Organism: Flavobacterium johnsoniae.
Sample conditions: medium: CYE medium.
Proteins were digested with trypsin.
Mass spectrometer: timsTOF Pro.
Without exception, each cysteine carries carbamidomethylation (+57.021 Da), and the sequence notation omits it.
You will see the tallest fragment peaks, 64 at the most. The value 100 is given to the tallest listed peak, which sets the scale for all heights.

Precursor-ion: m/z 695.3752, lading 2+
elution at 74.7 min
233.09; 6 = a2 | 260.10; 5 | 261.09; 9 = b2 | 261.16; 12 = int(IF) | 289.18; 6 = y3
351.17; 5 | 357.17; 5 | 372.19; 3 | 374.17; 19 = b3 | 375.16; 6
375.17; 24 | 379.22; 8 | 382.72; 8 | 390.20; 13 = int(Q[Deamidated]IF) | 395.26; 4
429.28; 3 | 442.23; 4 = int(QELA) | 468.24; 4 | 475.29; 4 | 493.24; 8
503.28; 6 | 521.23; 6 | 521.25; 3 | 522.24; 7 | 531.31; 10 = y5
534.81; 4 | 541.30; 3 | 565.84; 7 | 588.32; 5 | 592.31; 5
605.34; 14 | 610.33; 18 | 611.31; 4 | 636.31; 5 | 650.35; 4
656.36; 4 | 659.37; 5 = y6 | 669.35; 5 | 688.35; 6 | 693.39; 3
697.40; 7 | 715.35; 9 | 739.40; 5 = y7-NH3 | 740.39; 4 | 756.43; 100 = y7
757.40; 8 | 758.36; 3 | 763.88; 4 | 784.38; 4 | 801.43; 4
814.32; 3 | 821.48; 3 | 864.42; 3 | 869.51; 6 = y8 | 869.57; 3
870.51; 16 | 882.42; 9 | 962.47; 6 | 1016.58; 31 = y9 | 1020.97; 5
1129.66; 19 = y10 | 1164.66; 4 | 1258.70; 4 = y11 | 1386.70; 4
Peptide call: MQ[Deamidated]IFLPQELAAK
Probability: 99%
Modifications: deamidation on Q2
Formula: C64H104N14O18S
Calculated monoisotopic mass: 1388.7374 Da
Precursor error: -1.1 ppm
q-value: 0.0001
Species: Flavobacterium johnsoniae
Precursor neutral mass: 1388.736 Da
Order not shown by the fragments: E8-L9, A10-K12